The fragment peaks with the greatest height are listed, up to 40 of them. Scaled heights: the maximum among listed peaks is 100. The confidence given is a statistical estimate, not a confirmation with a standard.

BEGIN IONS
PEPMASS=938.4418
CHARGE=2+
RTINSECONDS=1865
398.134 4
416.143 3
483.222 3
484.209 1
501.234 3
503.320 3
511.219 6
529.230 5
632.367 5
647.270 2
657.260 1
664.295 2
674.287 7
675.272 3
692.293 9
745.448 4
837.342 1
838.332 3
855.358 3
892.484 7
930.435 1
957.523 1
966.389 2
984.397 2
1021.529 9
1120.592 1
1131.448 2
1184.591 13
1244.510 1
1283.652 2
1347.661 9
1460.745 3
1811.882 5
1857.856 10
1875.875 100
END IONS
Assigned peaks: 503.320 is y5, 632.367 is y6 +E, 745.448 is y7 +I, 892.484 is y8 +M(+15.99), 1021.529 is y9 +E, 1184.591 is y10 +Y, 1347.661 is y11 +Y, 1460.745 is y12 +L, 416.143 is b4, 529.230 is b5 +L, 692.293 is b6 +Y, 855.358 is b7 +Y, 984.397 is b8 +E, 1131.448 is b9 +M(+15.99), 1244.510 is b10 +I, 1120.592 is y10-CH4SO, 1283.652 is y11-CH4SO, 398.134 is b4-H2O, 511.219 is b5-H2O, 674.287 is b6-H2O, 675.272 is b6-NH3, 837.342 is b7-H2O, 838.332 is b7-NH3, 966.389 is b8-H2O, 501.234 is a5, 664.295 is a6, 1875.875 is parent
Candidates, best first:
1) EGNDLYYEM(+15.99)IESGVIK [very strong]
Mods: oxidation on M9
Formula: C82H126N18O30S
Calculated mass: 1874.8608 Da
Share of listed intensity explained: 89%
Order not fixed by the main ion series: E1-D4, S12-K16

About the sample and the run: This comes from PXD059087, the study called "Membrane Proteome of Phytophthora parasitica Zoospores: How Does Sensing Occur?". This one is from Phytophthora nicotianae. Sample conditions: material: zoospore flagella membrane fraction; time: zoospore stage; medium: V8 liquid medium, then 2% water agar for 7 days, zoospores released in water; extract: membrane-enriched (Mem-PER), SDS-PAGE gel band in-gel tryptic digest. For digestion, trypsin was used. The peptides were measured on timsTOF Pro.